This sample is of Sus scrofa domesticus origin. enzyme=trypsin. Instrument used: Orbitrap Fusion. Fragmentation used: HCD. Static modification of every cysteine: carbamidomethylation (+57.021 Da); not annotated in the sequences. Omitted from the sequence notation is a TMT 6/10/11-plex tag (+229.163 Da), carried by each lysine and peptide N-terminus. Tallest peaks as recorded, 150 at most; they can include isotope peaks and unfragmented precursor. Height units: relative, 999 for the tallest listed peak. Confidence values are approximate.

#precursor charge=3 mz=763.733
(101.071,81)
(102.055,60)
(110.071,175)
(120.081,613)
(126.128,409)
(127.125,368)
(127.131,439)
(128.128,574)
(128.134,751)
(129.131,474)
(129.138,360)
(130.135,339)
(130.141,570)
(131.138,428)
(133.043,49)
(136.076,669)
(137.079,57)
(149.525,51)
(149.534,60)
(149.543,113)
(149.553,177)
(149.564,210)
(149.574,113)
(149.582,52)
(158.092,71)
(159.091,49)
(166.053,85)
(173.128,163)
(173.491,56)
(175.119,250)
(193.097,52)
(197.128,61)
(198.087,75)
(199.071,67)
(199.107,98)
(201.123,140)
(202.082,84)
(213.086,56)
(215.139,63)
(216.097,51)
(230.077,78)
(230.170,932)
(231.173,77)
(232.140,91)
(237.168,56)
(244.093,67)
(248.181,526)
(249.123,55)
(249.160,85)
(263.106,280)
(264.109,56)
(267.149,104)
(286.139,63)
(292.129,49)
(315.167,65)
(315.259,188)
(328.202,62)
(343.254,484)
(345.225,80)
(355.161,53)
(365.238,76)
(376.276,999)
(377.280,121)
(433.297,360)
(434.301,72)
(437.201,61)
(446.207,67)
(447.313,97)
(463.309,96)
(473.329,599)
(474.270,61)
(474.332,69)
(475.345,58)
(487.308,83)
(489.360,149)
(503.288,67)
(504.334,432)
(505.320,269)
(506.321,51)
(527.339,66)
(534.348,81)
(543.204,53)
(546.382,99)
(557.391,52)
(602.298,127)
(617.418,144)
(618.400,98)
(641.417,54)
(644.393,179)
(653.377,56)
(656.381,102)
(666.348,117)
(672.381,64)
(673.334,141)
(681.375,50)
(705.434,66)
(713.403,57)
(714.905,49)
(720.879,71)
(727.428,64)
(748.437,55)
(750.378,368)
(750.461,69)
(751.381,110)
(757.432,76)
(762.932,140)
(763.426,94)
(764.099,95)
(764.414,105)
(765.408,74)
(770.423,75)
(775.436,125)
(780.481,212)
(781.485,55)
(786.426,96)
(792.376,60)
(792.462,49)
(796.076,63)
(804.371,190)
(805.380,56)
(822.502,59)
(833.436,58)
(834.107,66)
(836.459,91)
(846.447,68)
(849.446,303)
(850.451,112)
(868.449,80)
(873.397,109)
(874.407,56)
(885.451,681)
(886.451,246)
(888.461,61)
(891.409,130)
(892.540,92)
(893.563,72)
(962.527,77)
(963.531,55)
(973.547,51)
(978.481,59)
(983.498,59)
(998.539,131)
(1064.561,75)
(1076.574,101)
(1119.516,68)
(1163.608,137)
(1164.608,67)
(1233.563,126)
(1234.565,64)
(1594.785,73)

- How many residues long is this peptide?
  The peptide has 19 residues.

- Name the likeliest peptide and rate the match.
  IPSEGGDLQSNLVFEEIGR
Assignment confidence: 99%

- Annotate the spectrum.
  cleaved tag (230.170); reporter ion (128.134); b7 (885.451); immonium F (120.081); reporter ion (128.128); reporter ion (130.141); b1 (343.254); reporter ion (129.131); reporter ion (127.131); reporter ion (131.138); reporter ion (126.128); y6 (750.378); reporter ion (127.125); reporter ion (129.138); reporter ion (130.135); y7 (849.446); y1 (175.119); b7 isotope (886.451); a1 (315.259); y10 (1163.608); b8 (998.539); y7 isotope (850.451); y6 isotope (751.381); b4 (656.381); y9 (1076.574); y2 (232.140); immonium Q (101.071); y3 (345.225); int(GGD) (230.077); cleaved tag isotope (231.173); y8 (962.527); b6 (770.423); y1-NH3 (158.092); y10 isotope (1164.608); int(EGG) (244.093); b3 (527.339); int(SNL) (315.167); int(GDL) (286.139); y3-NH3 (328.202); y4 (474.270); immonium E (102.055); b5 (713.403); y8 isotope (963.531); int(PSEGGD) (543.204)

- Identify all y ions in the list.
  y1, y2, y3, y4, y6, y7, y8, y9 and y10.

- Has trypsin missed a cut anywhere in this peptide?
  No, none.

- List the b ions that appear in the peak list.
  b1, b3, b4, b5, b6, b7 and b8.

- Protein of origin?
  Peroxisomal multifunctional enzyme type 2 (A0A8D1VGU5), residues 616 to 634 (other genes whose proteins hold it: 16).